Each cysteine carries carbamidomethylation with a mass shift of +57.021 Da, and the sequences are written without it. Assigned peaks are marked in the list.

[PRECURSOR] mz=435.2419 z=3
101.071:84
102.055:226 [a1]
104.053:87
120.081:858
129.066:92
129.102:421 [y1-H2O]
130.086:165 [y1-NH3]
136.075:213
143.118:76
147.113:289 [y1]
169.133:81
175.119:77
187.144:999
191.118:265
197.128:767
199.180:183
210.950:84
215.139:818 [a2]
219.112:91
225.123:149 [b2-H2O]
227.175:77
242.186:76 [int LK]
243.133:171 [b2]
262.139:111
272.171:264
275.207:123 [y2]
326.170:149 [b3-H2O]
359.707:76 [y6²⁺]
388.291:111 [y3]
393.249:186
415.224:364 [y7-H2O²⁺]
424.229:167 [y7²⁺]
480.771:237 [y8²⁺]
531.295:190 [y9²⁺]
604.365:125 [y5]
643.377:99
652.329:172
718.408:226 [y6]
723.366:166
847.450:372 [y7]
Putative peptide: ELTLENSELKK (0.99)
Mods: none
Calculated mass: 1302.7031 Da
Matched intensity: 47%
Backbone bonds with an ion: 8 of 10
Observed mass: 1302.704 Da
Order taken from the database: E1-L2, S7-E8

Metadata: Sample source (organism): Homo sapiens. Recorded for this sample: method: strong cation exchange fractionation; extract: strong cation exchange peptide fraction; fraction: SCX fraction 4. Digestion enzyme: trypsin. Ions fragmented via HCD.